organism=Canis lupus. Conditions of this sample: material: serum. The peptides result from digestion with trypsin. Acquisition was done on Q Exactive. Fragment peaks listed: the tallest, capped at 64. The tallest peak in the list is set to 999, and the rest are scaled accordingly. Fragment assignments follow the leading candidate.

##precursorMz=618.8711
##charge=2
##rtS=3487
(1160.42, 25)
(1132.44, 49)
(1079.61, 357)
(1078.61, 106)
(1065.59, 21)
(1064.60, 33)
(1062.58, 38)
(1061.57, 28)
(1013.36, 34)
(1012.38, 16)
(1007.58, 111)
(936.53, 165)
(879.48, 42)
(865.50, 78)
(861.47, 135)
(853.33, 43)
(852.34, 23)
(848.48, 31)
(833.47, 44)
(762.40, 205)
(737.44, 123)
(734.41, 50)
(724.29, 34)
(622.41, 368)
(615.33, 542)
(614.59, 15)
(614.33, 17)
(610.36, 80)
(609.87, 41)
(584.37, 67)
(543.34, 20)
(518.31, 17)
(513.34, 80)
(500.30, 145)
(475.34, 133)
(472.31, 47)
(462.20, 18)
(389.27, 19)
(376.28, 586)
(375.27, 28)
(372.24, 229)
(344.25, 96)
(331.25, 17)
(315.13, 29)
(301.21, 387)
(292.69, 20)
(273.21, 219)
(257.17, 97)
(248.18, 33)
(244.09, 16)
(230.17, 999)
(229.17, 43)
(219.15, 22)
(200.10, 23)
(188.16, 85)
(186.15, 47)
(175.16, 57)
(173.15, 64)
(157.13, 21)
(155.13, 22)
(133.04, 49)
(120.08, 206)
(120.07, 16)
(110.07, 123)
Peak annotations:
- 230.17: intact tag
- 376.28: y1
- 615.33: b4
- 301.21: b1
- 622.41: y3
- 372.24: b2
- 273.21: a1
- 120.08: immonium F
- 762.40: b5
- 936.53: y6
- 500.30: b3
- 861.47: b6
- 475.34: y2
- 737.44: y4
- 344.25: a2
- 610.36: precursor-NH3++
- 865.50: y5
- 734.41: a5
- 472.31: a3
- 833.47: a6
- 609.87: precursor-H2O++
- 848.48: y5-NH3
- 315.13: int. AQD
- 200.10: int. AQ
- 462.20: int. AQDF
- 244.09: int. QD
Proposed peptide: (tmt)-AAQDFVK(tmt), probability 99%
PTMs: a TMT 6/10/11-plex tag on the N-terminus and a TMT 6/10/11-plex tag on K7
Elemental formula: C51[13C]8H95N11[15N]2O15
Precursor mass error: -0.3 ppm
Matched intensity: 72%
Taxon: Canis lupus
Neutral mass: 1235.728 Da
Residues whose order the peaks leave open: none